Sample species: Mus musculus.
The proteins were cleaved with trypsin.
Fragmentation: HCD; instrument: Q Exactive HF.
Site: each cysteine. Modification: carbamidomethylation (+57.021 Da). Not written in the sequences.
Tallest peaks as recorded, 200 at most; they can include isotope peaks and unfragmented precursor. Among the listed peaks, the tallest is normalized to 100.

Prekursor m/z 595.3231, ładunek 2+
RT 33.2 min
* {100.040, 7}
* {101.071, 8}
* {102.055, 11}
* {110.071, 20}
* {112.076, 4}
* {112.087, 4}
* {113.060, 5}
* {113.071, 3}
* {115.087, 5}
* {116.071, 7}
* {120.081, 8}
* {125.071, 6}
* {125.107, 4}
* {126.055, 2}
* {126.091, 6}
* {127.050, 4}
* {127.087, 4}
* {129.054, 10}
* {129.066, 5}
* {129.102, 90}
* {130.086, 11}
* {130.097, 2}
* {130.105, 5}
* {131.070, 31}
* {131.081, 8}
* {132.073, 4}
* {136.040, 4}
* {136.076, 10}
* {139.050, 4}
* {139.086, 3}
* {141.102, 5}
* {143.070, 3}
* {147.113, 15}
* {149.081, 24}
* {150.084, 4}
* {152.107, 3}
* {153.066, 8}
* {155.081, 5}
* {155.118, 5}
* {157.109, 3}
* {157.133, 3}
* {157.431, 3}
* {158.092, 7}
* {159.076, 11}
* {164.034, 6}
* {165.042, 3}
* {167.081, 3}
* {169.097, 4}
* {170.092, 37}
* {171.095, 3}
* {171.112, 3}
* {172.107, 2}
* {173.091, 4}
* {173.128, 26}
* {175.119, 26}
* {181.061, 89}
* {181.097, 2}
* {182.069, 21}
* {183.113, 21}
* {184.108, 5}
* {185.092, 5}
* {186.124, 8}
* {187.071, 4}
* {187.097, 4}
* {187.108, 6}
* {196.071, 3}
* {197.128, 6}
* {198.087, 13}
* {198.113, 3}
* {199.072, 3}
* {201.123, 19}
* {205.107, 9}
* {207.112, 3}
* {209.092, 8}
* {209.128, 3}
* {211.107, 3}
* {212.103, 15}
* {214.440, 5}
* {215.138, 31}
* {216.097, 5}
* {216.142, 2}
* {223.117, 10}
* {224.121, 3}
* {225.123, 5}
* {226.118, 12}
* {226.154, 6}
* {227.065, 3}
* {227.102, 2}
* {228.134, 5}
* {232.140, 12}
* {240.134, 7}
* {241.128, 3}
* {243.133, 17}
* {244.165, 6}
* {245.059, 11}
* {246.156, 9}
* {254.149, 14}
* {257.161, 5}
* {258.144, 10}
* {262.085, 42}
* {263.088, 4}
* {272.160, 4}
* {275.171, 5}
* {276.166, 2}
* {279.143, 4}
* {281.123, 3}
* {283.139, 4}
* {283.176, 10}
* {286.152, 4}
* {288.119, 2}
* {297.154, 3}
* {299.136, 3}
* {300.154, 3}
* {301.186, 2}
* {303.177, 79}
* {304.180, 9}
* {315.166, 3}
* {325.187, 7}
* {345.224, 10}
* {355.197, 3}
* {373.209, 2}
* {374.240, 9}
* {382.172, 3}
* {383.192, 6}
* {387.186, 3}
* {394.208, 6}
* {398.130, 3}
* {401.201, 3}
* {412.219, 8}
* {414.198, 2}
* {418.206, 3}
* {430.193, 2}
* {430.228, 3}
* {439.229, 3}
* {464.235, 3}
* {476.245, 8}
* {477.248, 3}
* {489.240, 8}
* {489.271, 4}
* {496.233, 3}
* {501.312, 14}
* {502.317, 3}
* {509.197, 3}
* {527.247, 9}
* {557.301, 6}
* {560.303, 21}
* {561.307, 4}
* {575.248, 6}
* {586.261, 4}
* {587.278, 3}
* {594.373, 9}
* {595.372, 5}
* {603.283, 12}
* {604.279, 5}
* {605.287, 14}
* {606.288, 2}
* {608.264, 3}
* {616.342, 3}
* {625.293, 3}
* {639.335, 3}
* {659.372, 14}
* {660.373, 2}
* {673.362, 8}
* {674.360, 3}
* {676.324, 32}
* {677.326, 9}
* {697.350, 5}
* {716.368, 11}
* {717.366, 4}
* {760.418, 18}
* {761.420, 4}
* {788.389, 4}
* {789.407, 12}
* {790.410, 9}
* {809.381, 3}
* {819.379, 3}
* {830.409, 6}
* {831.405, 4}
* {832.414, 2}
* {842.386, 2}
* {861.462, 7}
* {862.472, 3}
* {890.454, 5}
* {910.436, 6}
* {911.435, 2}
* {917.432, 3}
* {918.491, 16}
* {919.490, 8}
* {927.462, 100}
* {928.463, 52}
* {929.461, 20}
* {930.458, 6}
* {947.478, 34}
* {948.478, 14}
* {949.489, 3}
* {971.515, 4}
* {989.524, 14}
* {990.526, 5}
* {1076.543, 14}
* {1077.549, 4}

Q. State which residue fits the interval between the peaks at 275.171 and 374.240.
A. The match is valine (V): gap 99.069, residue mass 99.068.

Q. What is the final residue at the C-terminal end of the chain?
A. That is lysine (K).

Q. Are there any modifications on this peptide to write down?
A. None.

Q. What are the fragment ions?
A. 147.113 -> y1, 275.171 -> y2, 374.240 -> y3, 489.271 -> y4, 560.303 -> y5, 659.372 -> y6, 760.418 -> y7, 861.462 -> y8, 918.491 -> y9, 989.524 -> y10, 201.123 -> b2, 272.160 -> b3, 430.228 -> b5, 129.102 -> y1-H2O, 130.086 -> y1-NH3, 257.161 -> y2-H2O, 258.144 -> y2-NH3, 971.515 -> y10-H2O, 183.113 -> b2-H2O, 254.149 -> b3-H2O, 412.219 -> b5-H2O, 173.128 -> a2, 244.165 -> a3, 101.071 -> Q immonium, 130.105 -> y1-H2O isotope, 561.307 -> y5 isotope, 660.373 -> y6 isotope, 761.420 -> y7 isotope, 862.472 -> y8 isotope, 919.490 -> y9 isotope, 990.526 -> y10 isotope

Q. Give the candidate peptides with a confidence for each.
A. LSAGTTVADVQK, probability 0.99

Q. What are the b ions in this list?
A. b2, b3 and b5.

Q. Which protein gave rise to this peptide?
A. Pleckstrin homology-like domain family B member 2 (Phldb2, Q8K1N2), residues 464 to 475.